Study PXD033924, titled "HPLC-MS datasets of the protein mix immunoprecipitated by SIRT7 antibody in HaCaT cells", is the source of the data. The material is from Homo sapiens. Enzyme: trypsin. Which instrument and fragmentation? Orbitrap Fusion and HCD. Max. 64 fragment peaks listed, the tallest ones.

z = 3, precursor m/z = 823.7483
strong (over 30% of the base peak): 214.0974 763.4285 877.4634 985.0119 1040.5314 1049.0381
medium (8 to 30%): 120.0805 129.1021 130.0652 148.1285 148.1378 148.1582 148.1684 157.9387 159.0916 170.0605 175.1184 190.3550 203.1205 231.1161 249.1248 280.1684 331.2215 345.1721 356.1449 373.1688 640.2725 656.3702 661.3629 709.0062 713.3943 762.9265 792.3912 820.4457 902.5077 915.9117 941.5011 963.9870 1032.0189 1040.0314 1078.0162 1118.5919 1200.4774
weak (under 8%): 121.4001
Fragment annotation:
175.1184	y1
331.2215	y2
280.1684	y4^2
656.3702	y11^2
713.3943	y12^2
762.9265	y13^2
820.4457	y14^2
877.4634	y15^2
941.5011	y16^2
985.0119	y17^2
1049.0381	y18^2
373.1688	b2
1040.0314	y18-H2O^2
1040.5314	y18-NH3^2
345.1721	a2
159.0916	imm(W)
763.4285	y13^2 13C
Possible peptides: {"WWQSQNDVNPVSLQLDLDRR": 0.99}
Formula: C108H165N33O34 | Explained intensity: 56% | Backbone bonds with an ion: 11 of 19 | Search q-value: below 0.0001 | Source protein: Laminin subunit beta-3 (LAMB3, Q13751) | Protein positions: 94-113 | Protein's organism: Homo sapiens | Precursor neutral mass: 2468.223 Da